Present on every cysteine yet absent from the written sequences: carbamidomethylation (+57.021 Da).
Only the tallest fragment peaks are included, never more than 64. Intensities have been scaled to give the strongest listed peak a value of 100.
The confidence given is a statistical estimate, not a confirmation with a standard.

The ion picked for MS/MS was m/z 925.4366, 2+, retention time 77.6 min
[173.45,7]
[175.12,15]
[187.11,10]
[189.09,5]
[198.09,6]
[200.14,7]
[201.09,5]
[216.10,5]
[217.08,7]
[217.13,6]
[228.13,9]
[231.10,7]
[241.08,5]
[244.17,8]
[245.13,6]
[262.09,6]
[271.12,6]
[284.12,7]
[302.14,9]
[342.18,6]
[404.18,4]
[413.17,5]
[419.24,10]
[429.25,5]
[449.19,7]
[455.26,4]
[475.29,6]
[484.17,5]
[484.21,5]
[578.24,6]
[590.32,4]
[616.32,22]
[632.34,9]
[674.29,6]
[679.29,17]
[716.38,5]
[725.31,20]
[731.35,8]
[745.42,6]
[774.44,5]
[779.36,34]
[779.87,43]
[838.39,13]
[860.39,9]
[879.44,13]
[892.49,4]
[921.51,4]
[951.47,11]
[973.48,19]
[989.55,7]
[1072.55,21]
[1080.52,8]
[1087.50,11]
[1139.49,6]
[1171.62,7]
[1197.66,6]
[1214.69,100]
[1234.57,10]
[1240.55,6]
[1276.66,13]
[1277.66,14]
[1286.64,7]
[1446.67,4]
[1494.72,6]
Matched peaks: 187.11 = y2+, 189.09 = b2+, 404.18 = b4+, 616.32 = y5+, 731.35 = y6+, 860.39 = y7+, 973.48 = y8+, 1072.55 = y9+, 1171.62 = y10+, 1286.64 = y11+, 1446.67 = y12+
Best match: TSNTCDVVLEDCRIPA, 90%
PTMs: only the fixed ones | Elemental formula: C74H124N22O29S2 | Share of listed intensity explained: 17% | Cleavages seen: 10 of 15 | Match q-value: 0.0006 | Taxon: Fusobacterium nucleatum

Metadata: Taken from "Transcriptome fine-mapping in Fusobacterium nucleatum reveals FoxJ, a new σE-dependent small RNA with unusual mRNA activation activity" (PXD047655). Sample organism: Fusobacterium nucleatum subsp. nucleatum ATCC 23726. Enzymatic digestion was performed using trypsin. The spectra come from Orbitrap Fusion, and fragmentation was by HCD.